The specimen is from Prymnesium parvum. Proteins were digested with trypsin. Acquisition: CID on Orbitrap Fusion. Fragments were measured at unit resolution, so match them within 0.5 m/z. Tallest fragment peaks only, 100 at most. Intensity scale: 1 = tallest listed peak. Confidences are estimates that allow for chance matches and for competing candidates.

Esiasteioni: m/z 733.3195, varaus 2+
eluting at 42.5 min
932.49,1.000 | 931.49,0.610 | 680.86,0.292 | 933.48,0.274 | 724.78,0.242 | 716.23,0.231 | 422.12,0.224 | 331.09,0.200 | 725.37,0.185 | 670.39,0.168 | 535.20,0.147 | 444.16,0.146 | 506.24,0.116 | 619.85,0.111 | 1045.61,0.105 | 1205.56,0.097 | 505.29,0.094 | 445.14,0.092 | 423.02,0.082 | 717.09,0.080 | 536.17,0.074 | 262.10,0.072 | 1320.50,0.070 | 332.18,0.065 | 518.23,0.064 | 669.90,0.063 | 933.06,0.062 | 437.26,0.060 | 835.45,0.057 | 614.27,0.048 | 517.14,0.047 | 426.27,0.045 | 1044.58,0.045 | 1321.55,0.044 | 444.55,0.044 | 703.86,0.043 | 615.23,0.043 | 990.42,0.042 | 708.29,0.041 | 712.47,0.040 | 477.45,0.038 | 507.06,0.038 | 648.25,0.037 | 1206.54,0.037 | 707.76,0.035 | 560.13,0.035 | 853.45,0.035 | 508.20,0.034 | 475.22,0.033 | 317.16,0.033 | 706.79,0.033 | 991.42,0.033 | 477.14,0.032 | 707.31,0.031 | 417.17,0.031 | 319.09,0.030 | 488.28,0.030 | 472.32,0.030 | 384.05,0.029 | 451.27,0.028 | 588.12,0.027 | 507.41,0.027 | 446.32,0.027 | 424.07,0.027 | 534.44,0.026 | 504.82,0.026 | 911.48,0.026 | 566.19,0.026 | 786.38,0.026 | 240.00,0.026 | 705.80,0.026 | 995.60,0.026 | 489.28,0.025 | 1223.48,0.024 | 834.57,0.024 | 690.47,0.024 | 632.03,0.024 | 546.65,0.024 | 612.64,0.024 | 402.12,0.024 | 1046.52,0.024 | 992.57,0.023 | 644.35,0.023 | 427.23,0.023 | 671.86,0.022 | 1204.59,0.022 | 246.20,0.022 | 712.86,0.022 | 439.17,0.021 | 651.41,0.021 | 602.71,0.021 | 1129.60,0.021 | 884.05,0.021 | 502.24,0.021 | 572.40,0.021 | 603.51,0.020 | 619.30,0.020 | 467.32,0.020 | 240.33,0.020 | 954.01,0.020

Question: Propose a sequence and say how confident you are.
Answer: TC(cam)C(cam)IPGYHC(cam)AVK, confident, 99%

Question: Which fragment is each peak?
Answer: y2 (246.20) | y3 (317.16) | y4 (477.14) | y8 (931.49) | y9 (1044.58) | y10 (1204.59) | b2 (262.10) | b3 (422.12) | b4 (535.20) | b4-H2O (517.14) | b3 iso1 (423.02)